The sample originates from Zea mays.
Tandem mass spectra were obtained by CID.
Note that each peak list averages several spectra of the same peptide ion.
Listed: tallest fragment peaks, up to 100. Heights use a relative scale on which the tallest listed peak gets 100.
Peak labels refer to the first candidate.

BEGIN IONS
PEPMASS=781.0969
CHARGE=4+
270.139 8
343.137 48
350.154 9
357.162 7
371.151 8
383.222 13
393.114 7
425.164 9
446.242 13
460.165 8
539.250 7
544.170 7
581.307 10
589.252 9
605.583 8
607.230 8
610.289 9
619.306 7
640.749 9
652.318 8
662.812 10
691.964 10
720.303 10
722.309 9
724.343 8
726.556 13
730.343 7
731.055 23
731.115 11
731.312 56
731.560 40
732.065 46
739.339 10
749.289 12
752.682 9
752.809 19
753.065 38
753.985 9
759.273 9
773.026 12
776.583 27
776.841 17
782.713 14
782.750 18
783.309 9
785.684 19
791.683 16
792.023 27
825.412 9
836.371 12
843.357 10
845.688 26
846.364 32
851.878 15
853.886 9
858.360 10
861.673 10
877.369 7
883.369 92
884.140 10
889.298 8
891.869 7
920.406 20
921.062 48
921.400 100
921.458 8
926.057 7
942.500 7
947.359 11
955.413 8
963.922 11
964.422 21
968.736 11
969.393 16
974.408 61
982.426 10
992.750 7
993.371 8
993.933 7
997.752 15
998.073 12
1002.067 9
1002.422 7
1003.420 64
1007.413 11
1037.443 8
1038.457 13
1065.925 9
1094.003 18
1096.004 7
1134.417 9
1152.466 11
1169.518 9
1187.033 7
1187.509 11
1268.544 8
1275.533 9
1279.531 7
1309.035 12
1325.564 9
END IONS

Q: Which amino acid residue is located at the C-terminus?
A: That is lysine (K).

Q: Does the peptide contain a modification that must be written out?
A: Yes, record carbamidomethylation on C3, carbamidomethylation on C6 and carbamidomethylation on C21.

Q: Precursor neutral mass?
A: The expression (m/z − 1.00728) × 4 evaluates to 3120.358 Da.

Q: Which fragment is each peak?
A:
836.371 → y(7)
964.422 → y(8) +Q
851.878 → y(15)^2+
920.406 → y(16)^2+ +H
963.922 → y(17)^2+ +S
1037.443 → y(18)^2+ +F
691.964 → y(18)^3+
1094.003 → y(19)^2+ +L
1187.033 → y(21)^2+ +GE
791.683 → y(21)^3+
883.369 → y(23)^3+ +DC[+57.0215]
921.062 → y(24)^3+ +I
974.408 → y(25)^3+ +C[+57.0215]
731.055 → y(25)^4+
1003.420 → y(26)^3+ +S
752.809 → y(26)^4+
589.252 → b(5)
749.289 → b(6) +C[+57.0215]
843.357 → y(15)-NH3^2+
955.413 → y(17)-NH3^2+
343.137 → b(3)-H2O
776.583 → precursor-H2O^4+
776.841 → precursor-NH3^4+
731.312 → y(25)^4+ isotope
731.560 → y(25)^4+ 2nd isotope
753.065 → y(26)^4+ isotope
792.023 → y(21)^3+ isotope
921.400 → y(24)^3+ isotope

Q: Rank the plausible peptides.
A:
- LSC[+57.0215]IDC[+57.0215]GELFSHDTVQGHTQC[+57.0215]ISEAEK (99%)